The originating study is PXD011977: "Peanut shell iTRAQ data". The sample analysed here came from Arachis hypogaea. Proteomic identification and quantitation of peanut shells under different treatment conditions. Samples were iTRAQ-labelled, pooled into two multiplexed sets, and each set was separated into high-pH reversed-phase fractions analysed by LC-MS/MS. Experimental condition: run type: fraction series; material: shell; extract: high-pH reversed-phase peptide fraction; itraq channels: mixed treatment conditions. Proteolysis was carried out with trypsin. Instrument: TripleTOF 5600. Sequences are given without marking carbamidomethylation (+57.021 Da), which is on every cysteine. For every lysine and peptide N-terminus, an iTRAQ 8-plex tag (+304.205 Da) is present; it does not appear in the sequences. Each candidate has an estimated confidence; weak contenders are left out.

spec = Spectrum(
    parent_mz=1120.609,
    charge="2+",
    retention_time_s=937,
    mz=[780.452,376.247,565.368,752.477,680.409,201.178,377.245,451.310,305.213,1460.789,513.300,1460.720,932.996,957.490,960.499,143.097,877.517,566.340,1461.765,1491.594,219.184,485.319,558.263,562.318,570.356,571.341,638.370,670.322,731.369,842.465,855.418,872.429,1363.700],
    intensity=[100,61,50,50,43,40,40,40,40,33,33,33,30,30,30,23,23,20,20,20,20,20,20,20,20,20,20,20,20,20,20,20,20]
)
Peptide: AHGPLPPPPDDEFDK (99%)
PTMs: only the fixed ones; Theoretical neutral mass: 2239.1735 Da; Share of listed intensity explained: 43%; Cleavages seen: 8 of 14; Neutral mass: 2239.203 Da
Identified fragments: b(5) = 780.452, b(1) = 376.247, y(1) = 451.310, cleaved tag = 305.213, b(2) = 513.300, y(10) = 1460.720, y(5) = 957.490, b(6) = 877.517, y(2) = 566.340, a(2) = 485.319, y(4) = 842.465, y(13)-H2O^2 = 855.418